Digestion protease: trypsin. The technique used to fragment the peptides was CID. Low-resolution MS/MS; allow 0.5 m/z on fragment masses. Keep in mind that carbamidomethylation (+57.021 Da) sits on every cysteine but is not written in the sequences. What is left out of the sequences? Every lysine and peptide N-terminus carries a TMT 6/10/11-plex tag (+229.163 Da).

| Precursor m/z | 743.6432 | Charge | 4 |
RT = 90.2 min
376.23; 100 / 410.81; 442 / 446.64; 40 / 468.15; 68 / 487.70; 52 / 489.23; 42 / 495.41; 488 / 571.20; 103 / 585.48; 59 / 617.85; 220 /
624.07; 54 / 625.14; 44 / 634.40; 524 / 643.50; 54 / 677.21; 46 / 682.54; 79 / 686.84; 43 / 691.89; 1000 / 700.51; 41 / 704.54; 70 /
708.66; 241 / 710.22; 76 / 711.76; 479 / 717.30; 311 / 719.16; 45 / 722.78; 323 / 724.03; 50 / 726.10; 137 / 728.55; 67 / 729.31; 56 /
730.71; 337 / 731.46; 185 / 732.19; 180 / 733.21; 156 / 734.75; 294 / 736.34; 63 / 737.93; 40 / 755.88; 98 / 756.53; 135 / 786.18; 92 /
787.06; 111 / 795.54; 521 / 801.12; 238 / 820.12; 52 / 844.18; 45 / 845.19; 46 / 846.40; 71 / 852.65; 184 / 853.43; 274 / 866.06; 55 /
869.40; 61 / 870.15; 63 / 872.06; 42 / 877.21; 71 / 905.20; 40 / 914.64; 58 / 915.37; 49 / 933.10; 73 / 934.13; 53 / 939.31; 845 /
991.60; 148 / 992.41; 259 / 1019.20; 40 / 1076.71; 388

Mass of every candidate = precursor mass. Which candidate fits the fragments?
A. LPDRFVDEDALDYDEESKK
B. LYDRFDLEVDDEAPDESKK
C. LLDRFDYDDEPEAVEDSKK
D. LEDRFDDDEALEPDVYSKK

Best fit: C
Matching the b and y ions to the spectrum gives 11 for A, 10 for B, 25 for C and 11 for D.

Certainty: high, 99%
Ion assignments: {"y1": 376.23, "y3++": 410.81, "b6++": 495.41, "b3": 571.20, "y7++": 617.85, "b8++": 634.40, "b9++": 691.89, "y9++": 730.71, "b10++": 756.53, "y10++": 795.54, "y16+++": 801.12, "y11++": 853.43, "b12++": 869.40, "y13++": 992.41, "b15++": 1019.20, "b16++": 1076.71}